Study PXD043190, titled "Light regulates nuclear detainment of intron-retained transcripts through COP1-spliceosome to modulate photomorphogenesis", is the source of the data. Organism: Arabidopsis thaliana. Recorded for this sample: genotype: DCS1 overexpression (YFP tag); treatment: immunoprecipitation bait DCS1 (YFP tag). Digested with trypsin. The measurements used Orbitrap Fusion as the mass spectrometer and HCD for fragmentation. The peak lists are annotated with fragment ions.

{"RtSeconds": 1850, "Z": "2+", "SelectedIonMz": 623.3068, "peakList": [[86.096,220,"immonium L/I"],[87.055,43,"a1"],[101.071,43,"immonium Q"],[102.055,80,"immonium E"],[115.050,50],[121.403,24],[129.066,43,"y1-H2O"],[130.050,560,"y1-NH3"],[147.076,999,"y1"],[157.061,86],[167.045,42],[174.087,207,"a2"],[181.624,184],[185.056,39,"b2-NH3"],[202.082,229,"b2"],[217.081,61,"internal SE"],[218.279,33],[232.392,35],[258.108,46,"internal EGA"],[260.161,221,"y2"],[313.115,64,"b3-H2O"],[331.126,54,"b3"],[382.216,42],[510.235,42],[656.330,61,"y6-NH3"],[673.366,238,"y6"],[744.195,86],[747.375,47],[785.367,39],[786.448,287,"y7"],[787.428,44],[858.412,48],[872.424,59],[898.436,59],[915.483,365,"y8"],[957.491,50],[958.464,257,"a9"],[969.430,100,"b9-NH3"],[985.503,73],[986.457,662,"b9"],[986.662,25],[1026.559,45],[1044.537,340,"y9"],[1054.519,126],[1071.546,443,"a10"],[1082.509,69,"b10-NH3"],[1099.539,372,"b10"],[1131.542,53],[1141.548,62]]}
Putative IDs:
  NSEELREGAIQ, 99%
Modifications: none
Calculated monoisotopic mass: 1244.5997 Da
Mass error: -0.5 ppm
Share of listed intensity explained: 82%
Protein's organism: Arabidopsis thaliana
Neutral mass: 1244.599 Da
Peptide ends: one end was not made by the enzyme
Stretches of unproven order: N1-S2, R6-A9